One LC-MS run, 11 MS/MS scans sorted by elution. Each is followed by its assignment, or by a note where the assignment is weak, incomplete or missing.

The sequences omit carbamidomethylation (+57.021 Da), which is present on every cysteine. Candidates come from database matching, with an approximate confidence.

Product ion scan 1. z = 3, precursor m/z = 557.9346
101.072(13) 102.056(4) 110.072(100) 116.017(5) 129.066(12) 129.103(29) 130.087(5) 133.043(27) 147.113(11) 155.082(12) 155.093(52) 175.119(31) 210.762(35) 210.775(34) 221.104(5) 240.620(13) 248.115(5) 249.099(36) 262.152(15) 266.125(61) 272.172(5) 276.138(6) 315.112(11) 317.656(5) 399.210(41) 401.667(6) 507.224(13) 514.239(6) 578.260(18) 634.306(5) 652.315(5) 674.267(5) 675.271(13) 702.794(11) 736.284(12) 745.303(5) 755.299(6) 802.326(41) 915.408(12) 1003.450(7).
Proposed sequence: RAHDATQSNLAACEK (prob. 0.90)
Chemical formula: C66H110N24O25S; Precursor mass error: +1.5 ppm; Neutral mass: 1670.782 Da
Marked peaks:
101.072(13)[immonium Q] 102.056(4)[immonium E] 110.072(100)[immonium H] 116.017(5)[?] 129.066(12)[?] 129.103(29)[y1-18] 130.087(5)[y1-17] 133.043(27)[immonium C(cam)] 147.113(11)[y1] 155.082(12)[?] 155.093(52)[?] 175.119(31)[?] 210.762(35)[?] 210.775(34)[?] 221.104(5)[?] 240.620(13)[b4^2] 248.115(5)[?] 249.099(36)[?] 262.152(15)[?] 266.125(61)[?] 272.172(5)[?] 276.138(6)[b5^2] 315.112(11)[?] 317.656(5)[b6-18^2] 399.210(41)[?] 401.667(6)[?] 507.224(13)[y4] 514.239(6)[?] 578.260(18)[y5] 634.306(5)[b6-18] 652.315(5)[b6] 674.267(5)[?] 675.271(13)[?] 702.794(11)[?] 736.284(12)[?] 745.303(5)[?] 755.299(6)[?] 802.326(41)[?] 915.408(12)[?] 1003.450(7)[y9-17].
Probable co-eluting peptide: HQPGCSSLGACDHSR, 3+, precursor 556.90. Ions: y1 175.119, y2 262.152, b2 266.125, y3 399.210, y4 514.239, y5 674.267, y6 745.303, y7 802.326, y8 915.408

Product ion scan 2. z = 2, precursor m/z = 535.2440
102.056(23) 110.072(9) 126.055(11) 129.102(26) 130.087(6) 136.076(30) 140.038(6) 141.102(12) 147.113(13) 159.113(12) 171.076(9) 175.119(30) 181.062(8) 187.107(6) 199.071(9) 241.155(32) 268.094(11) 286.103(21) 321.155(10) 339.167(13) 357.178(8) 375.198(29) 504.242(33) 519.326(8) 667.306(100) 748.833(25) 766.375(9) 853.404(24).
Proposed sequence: ESSVYEAER (prob. 0.99)
Chemical formula: C44H68N12O19; Precursor mass error: +1.0 ppm; Neutral mass: 1068.473 Da
Marked peaks:
102.056(23)[a1] 110.072(9)[?] 126.055(11)[?] 129.102(26)[?] 130.087(6)[?] 136.076(30)[immonium Y] 140.038(6)[?] 141.102(12)[?] 147.113(13)[?] 159.113(12)[internal SV-28] 171.076(9)[?] 175.119(30)[y1] 181.062(8)[?] 187.107(6)[internal SV] 199.071(9)[b2-18] 241.155(32)[?] 268.094(11)[?] 286.103(21)[b3-18] 321.155(10)[?] 339.167(13)[?] 357.178(8)[?] 375.198(29)[y3] 504.242(33)[y4] 519.326(8)[?] 667.306(100)[y5] 748.833(25)[?] 766.375(9)[y6] 853.404(24)[y7].

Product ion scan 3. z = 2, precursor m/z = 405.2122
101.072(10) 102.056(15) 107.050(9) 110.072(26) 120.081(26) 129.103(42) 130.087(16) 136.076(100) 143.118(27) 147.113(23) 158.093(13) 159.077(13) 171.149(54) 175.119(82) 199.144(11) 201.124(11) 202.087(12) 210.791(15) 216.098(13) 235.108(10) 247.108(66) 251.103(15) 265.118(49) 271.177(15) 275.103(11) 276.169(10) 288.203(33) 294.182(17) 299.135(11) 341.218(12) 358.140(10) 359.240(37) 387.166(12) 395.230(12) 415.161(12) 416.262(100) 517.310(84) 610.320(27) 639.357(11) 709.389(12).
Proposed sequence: EYTGALR (prob. 0.95)
Chemical formula: C35H56N10O12; Precursor mass error: +2.4 ppm; Neutral mass: 808.410 Da
Marked peaks:
101.072(10)[?] 102.056(15)[a1] 107.050(9)[?] 110.072(26)[?] 120.081(26)[?] 129.103(42)[?] 130.087(16)[?] 136.076(100)[immonium Y] 143.118(27)[?] 147.113(23)[?] 158.093(13)[y1-17] 159.077(13)[internal TG] 171.149(54)[?] 175.119(82)[y1] 199.144(11)[?] 201.124(11)[?] 202.087(12)[?] 210.791(15)[?] 216.098(13)[?] 235.108(10)[?] 247.108(66)[?] 251.103(15)[?] 265.118(49)[a2] 271.177(15)[y2-17] 275.103(11)[b2-18] 276.169(10)[?] 288.203(33)[y2] 294.182(17)[?] 299.135(11)[?] 341.218(12)[?] 358.140(10)[?] 359.240(37)[y3] 387.166(12)[?] 395.230(12)[?] 415.161(12)[?] 416.262(100)[y4] 517.310(84)[y5] 610.320(27)[?] 639.357(11)[?] 709.389(12)[?].

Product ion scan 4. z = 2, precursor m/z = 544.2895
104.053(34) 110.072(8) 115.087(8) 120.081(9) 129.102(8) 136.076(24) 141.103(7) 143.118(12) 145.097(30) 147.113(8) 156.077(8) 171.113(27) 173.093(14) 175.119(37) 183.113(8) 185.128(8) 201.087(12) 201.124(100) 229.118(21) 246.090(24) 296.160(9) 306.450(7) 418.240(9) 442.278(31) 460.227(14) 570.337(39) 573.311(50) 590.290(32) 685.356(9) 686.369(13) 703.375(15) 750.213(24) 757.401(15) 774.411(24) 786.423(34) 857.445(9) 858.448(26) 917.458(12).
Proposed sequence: VAMNVLNNGR (prob. 0.80); or another sequence or form (prob. 0.20)
Neutral mass: 1086.564 Da
Marked peaks:
104.053(34)[immonium M] 110.072(8)[?] 115.087(8)[?] 120.081(9)[?] 129.102(8)[?] 136.076(24)[?] 141.103(7)[?] 143.118(12)[a2] 145.097(30)[?] 147.113(8)[?] 156.077(8)[?] 171.113(27)[b2] 173.093(14)[?] 175.119(37)[y1] 183.113(8)[?] 185.128(8)[?] 201.087(12)[?] 201.124(100)[?] 229.118(21)[?] 246.090(24)[?] 296.160(9)[?] 306.450(7)[?] 418.240(9)[?] 442.278(31)[?] 460.227(14)[y4] 570.337(39)[?] 573.311(50)[y5] 590.290(32)[?] 685.356(9)[?] 686.369(13)[?] 703.375(15)[?] 750.213(24)[?] 757.401(15)[?] 774.411(24)[?] 786.423(34)[y7] 857.445(9)[?] 858.448(26)[?] 917.458(12)[y8].

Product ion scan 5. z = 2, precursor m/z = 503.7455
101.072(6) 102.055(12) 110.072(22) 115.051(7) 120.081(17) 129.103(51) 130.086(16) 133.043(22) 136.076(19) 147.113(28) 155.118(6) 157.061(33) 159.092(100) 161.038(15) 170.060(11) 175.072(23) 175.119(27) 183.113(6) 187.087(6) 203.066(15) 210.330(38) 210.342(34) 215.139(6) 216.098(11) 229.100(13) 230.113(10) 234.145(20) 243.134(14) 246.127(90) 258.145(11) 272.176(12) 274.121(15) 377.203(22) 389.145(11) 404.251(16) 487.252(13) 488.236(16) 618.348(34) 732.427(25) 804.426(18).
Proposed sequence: SDWLQTEK (prob. 0.75); or another sequence or form (prob. 0.25)
Neutral mass: 1005.476 Da
Marked peaks:
101.072(6)[immonium Q] 102.055(12)[immonium E] 110.072(22)[?] 115.051(7)[?] 120.081(17)[?] 129.103(51)[y1-18] 130.086(16)[y1-17] 133.043(22)[?] 136.076(19)[?] 147.113(28)[y1] 155.118(6)[?] 157.061(33)[?] 159.092(100)[immonium W] 161.038(15)[?] 170.060(11)[?] 175.072(23)[a2] 175.119(27)[?] 183.113(6)[?] 187.087(6)[?] 203.066(15)[b2] 210.330(38)[?] 210.342(34)[?] 215.139(6)[?] 216.098(11)[?] 229.100(13)[?] 230.113(10)[?] 234.145(20)[?] 243.134(14)[?] 246.127(90)[?] 258.145(11)[y2-18] 272.176(12)[?] 274.121(15)[?] 377.203(22)[y3] 389.145(11)[b3] 404.251(16)[?] 487.252(13)[y4-18] 488.236(16)[y4-17] 618.348(34)[y5] 732.427(25)[?] 804.426(18)[y6].

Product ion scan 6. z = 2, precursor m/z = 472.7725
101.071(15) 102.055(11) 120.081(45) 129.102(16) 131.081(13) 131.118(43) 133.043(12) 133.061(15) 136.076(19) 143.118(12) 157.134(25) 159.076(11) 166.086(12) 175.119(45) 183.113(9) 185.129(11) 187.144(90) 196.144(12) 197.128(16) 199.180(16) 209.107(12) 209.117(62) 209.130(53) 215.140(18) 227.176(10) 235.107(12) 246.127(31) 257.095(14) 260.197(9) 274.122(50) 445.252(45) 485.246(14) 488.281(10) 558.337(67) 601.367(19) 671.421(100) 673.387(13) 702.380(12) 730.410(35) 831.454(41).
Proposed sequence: ICLIGNVR (prob. 0.95)
Chemical formula: C40H73N13O11S; Precursor mass error: +3.3 ppm; Neutral mass: 943.530 Da
Marked peaks:
101.071(15)[?] 102.055(11)[?] 120.081(45)[?] 129.102(16)[?] 131.081(13)[?] 131.118(43)[?] 133.043(12)[immonium C(cam)] 133.061(15)[?] 136.076(19)[?] 143.118(12)[?] 157.134(25)[?] 159.076(11)[?] 166.086(12)[?] 175.119(45)[y1] 183.113(9)[?] 185.129(11)[?] 187.144(90)[?] 196.144(12)[?] 197.128(16)[?] 199.180(16)[?] 209.107(12)[?] 209.117(62)[?] 209.130(53)[?] 215.140(18)[?] 227.176(10)[?] 235.107(12)[?] 246.127(31)[a2] 257.095(14)[?] 260.197(9)[?] 274.122(50)[b2] 445.252(45)[y4] 485.246(14)[?] 488.281(10)[?] 558.337(67)[y5] 601.367(19)[?] 671.421(100)[y6] 673.387(13)[?] 702.380(12)[?] 730.410(35)[?] 831.454(41)[y7].

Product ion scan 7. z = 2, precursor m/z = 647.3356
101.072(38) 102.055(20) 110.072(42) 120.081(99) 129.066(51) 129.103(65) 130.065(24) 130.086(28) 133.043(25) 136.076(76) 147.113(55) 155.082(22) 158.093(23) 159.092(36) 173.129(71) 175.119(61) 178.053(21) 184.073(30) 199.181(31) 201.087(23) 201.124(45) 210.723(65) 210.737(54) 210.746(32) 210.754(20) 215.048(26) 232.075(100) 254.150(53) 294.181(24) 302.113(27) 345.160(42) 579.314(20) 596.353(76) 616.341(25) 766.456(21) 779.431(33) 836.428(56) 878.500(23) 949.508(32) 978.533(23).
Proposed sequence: ACLIGANNSVFK (prob. 0.90)
Chemical formula: C56H92N16O17S; Precursor mass error: +1.5 ppm; Neutral mass: 1292.657 Da
Marked peaks:
101.072(38)[?] 102.055(20)[?] 110.072(42)[?] 120.081(99)[immonium F] 129.066(51)[?] 129.103(65)[y1-18] 130.065(24)[?] 130.086(28)[y1-17] 133.043(25)[immonium C(cam)] 136.076(76)[?] 147.113(55)[y1] 155.082(22)[?] 158.093(23)[?] 159.092(36)[?] 173.129(71)[?] 175.119(61)[?] 178.053(21)[?] 184.073(30)[?] 199.181(31)[?] 201.087(23)[?] 201.124(45)[?] 210.723(65)[?] 210.737(54)[?] 210.746(32)[?] 210.754(20)[?] 215.048(26)[?] 232.075(100)[b2] 254.150(53)[?] 294.181(24)[y2] 302.113(27)[?] 345.160(42)[b3] 579.314(20)[?] 596.353(76)[?] 616.341(25)[?] 766.456(21)[?] 779.431(33)[?] 836.428(56)[y8] 878.500(23)[?] 949.508(32)[y9] 978.533(23)[?].

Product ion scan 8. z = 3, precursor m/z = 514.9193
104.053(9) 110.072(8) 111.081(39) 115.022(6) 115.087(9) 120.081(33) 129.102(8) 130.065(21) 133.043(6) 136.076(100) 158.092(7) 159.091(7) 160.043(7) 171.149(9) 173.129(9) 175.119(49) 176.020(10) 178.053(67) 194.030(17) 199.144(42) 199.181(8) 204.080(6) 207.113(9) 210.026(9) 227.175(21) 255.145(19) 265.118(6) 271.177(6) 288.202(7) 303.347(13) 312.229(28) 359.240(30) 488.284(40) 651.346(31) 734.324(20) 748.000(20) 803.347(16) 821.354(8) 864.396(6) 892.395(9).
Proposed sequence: FREWDSAYEALR (prob. 0.95)
Chemical formula: C70H99N19O21; Precursor mass error: +6.3 ppm; Neutral mass: 1541.736 Da
Marked peaks:
104.053(9)[?] 110.072(8)[?] 111.081(39)[?] 115.022(6)[?] 115.087(9)[?] 120.081(33)[immonium F] 129.102(8)[?] 130.065(21)[?] 133.043(6)[?] 136.076(100)[immonium Y] 158.092(7)[y1-17] 159.091(7)[immonium W] 160.043(7)[?] 171.149(9)[?] 173.129(9)[?] 175.119(49)[y1] 176.020(10)[?] 178.053(67)[?] 194.030(17)[?] 199.144(42)[?] 199.181(8)[?] 204.080(6)[?] 207.113(9)[?] 210.026(9)[?] 227.175(21)[?] 255.145(19)[?] 265.118(6)[?] 271.177(6)[y2-17] 288.202(7)[y2] 303.347(13)[?] 312.229(28)[?] 359.240(30)[y3] 488.284(40)[y4] 651.346(31)[y5] 734.324(20)[b5] 748.000(20)[?] 803.347(16)[b6-18] 821.354(8)[b6] 864.396(6)[a7] 892.395(9)[b7].

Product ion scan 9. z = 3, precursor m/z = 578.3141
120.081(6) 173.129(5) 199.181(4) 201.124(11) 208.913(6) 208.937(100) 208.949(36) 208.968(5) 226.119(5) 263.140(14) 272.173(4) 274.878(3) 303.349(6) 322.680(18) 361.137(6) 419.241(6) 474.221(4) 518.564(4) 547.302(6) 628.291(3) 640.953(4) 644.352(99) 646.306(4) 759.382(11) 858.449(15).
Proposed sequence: not identified
Neutral mass: 1731.920 Da

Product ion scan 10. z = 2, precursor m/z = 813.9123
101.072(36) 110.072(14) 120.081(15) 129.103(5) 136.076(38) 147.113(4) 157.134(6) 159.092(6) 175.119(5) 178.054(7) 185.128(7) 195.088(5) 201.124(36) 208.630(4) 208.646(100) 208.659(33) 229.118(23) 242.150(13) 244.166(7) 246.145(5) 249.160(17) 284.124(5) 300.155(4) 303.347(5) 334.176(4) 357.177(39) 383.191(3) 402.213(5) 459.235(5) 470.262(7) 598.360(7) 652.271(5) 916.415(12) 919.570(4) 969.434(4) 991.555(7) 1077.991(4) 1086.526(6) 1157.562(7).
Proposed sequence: DLQLAGIADEAAGHFV (prob. 0.90)
Chemical formula: C72H111N19O24; Precursor mass error: +3.1 ppm; Neutral mass: 1625.810 Da
Marked peaks:
101.072(36)[immonium Q] 110.072(14)[immonium H] 120.081(15)[immonium F] 129.103(5)[?] 136.076(38)[?] 147.113(4)[?] 157.134(6)[?] 159.092(6)[?] 175.119(5)[?] 178.054(7)[?] 185.128(7)[?] 195.088(5)[?] 201.124(36)[a2] 208.630(4)[?] 208.646(100)[?] 208.659(33)[?] 229.118(23)[b2] 242.150(13)[internal LAG] 244.166(7)[?] 246.145(5)[?] 249.160(17)[?] 284.124(5)[?] 300.155(4)[internal IAD] 303.347(5)[?] 334.176(4)[?] 357.177(39)[b3] 383.191(3)[?] 402.213(5)[y3] 459.235(5)[y4] 470.262(7)[b4] 598.360(7)[?] 652.271(5)[?] 916.415(12)[y9] 919.570(4)[?] 969.434(4)[?] 991.555(7)[?] 1077.991(4)[?] 1086.526(6)[y11] 1157.562(7)[y12].

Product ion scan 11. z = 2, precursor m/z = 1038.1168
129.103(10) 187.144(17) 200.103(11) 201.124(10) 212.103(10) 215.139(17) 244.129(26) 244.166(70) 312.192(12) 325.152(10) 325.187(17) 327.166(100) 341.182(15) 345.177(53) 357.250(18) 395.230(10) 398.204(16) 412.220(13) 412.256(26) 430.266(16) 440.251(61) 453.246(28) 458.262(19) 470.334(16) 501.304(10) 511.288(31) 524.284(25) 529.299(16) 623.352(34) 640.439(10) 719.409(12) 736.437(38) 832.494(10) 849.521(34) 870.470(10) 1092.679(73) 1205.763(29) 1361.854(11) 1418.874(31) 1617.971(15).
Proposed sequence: not identified
Neutral mass: 2074.219 Da

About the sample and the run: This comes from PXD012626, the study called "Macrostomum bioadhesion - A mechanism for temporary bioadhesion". Taxonomy: Macrostomum lignano. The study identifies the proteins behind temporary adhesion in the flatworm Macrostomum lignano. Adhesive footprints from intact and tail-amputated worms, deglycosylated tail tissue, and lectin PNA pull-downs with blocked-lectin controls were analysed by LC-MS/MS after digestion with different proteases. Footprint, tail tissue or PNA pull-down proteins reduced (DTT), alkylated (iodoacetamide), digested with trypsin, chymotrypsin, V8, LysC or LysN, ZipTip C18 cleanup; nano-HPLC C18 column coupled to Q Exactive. Sample details: strain: DV1; material: tail tissue; extract: deglycosylated. The proteins had been digested by trypsin. The instrument in this experiment was Q Exactive; ions were fragmented by HCD.